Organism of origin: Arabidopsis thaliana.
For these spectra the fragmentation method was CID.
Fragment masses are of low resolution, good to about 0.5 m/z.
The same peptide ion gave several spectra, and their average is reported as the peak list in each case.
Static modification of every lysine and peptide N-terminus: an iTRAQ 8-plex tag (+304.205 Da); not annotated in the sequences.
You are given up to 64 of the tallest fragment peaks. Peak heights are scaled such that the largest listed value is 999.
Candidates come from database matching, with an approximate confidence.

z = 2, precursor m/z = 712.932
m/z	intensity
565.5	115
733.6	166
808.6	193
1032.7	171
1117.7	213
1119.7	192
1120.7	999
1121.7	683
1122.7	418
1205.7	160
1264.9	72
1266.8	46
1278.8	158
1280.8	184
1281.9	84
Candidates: {"AQLDELK": "60%"}
Assigned peaks: 808.6 y4, 1032.7 y6-NH3